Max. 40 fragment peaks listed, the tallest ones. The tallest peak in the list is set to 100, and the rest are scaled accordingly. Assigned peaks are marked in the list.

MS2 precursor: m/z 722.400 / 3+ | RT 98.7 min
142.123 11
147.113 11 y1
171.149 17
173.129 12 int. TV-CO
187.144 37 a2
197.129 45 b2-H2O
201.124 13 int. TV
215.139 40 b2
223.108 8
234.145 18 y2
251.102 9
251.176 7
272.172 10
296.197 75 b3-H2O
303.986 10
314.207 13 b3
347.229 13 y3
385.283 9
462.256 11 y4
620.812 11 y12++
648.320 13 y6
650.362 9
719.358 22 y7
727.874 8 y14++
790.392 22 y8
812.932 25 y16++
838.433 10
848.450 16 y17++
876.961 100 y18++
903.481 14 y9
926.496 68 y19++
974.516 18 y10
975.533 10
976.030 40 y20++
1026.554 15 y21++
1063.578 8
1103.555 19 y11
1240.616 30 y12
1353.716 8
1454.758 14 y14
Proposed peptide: ITVVGAGITLHEALAAADDLSK 99%
PTMs: none
Formula: C95H161N25O32
Share of listed intensity explained: 85%
Cleavages seen: 18 of 21
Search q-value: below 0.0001
Protein: Transketolase-like protein 1 (TKTL1, Q2NL26)
Residues: 477-498
Organism: Bos taurus

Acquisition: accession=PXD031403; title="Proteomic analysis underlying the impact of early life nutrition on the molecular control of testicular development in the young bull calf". The specimen is from Bos taurus. Sample conditions: material: testes parenchyma. Proteolysis: trypsin. Instrument used: Q Exactive. Fragmentation used: HCD.